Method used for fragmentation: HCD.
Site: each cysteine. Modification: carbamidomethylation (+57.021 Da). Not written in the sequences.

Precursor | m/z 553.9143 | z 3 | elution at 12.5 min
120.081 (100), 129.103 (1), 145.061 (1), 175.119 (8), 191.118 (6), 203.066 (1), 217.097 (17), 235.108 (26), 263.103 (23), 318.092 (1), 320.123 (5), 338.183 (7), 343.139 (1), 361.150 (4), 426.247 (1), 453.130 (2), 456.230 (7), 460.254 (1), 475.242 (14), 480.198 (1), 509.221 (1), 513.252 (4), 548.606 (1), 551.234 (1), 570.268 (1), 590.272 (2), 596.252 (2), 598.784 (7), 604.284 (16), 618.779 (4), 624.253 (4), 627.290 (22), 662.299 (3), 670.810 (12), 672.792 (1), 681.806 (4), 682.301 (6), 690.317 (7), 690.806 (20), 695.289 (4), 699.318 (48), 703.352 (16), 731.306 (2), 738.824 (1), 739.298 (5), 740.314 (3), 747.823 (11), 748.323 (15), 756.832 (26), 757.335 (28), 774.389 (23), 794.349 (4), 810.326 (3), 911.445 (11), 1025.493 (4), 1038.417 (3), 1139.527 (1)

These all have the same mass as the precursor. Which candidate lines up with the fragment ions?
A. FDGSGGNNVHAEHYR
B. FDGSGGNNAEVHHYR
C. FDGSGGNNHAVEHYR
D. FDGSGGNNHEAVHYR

Choice C, FDGSGGNNHAVEHYR.

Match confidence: 99%
Labelled peaks: y1 175.119, y2 338.183, y3 475.242, y4 604.284, y5 703.352, y6 774.389, y7 911.445, y7²⁺ 456.230, y8 1025.493, y8²⁺ 513.252, y9 1139.527, y9²⁺ 570.268, y10²⁺ 598.784, y11²⁺ 627.290, y12²⁺ 670.810, y13²⁺ 699.318, y14²⁺ 756.832, b2 263.103, b3 320.123, y10-NH3²⁺ 590.272, y11-NH3²⁺ 618.779, y12-NH3²⁺ 662.299, y13-H2O²⁺ 690.317, y13-NH3²⁺ 690.806, y14-H2O²⁺ 747.823, y14-NH3²⁺ 748.323, a2 235.108, int. GS 145.061, int. GGNN 343.139, imm F 120.081, y14²⁺ M+1 757.335